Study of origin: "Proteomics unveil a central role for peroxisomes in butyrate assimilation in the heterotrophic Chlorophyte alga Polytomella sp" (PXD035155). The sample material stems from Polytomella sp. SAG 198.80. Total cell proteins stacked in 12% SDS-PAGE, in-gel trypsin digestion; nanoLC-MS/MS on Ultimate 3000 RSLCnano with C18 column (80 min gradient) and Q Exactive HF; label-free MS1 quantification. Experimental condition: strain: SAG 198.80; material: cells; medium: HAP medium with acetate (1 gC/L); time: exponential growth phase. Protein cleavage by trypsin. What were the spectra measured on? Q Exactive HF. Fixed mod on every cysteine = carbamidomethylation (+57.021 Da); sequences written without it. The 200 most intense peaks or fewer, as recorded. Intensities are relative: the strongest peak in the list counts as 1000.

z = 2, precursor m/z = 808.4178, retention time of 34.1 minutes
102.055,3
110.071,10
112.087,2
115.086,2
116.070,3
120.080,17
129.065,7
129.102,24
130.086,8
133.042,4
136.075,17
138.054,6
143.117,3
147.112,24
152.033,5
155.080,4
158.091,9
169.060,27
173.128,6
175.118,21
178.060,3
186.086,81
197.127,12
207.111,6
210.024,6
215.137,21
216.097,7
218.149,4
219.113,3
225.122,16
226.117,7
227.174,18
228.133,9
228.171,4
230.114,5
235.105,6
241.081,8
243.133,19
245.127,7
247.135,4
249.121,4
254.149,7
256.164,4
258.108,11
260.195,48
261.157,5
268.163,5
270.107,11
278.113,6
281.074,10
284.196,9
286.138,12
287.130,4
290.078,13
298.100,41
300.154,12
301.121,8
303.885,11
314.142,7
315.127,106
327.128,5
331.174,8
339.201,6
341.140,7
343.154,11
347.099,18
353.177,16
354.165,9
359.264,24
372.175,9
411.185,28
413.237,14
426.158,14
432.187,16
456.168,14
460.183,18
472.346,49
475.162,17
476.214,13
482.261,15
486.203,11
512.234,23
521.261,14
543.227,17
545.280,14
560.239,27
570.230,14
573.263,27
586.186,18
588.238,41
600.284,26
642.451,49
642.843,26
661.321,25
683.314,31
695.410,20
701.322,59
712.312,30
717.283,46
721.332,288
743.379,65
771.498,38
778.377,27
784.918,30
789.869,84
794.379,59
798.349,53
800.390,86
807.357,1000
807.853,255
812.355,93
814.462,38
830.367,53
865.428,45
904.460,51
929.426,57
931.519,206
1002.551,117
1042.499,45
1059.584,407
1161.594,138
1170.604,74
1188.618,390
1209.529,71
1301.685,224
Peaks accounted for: y1 147.112, y2 260.195, y3 359.264, y4 472.346, y6 642.451, y7 771.498, y8 931.519, y9 1002.551, y10 1059.584, y11 1188.618, b2 186.086, b3 315.127, y1-H2O 129.102, y1-NH3 130.086, y11-H2O 1170.604, y12-NH3^2 642.843, b2-NH3 169.060, b3-NH3 298.100, b4-NH3 411.185, a2 158.091, a3 287.130, internal GA 129.065, internal EL-CO 215.137, internal EL-H2O 225.122, internal IL 227.174, internal QE-CO 230.114, internal EL 243.133, internal QE 258.108, internal GIL 284.196, internal CE 290.078, internal LEG 300.154, internal CEG 347.099, internal ELE-H2O 354.165, internal ELE 372.175, internal EGIL 413.237, internal CEGI 460.183, imm(E) 102.055, imm(C(cam)) 133.042
What it could be:
* GQELEGACEGILVIK, very high, 99%
Chemical formula: C69H118N18O24S
Cleavages seen: 12 of 14
Observed mass: 1614.821 Da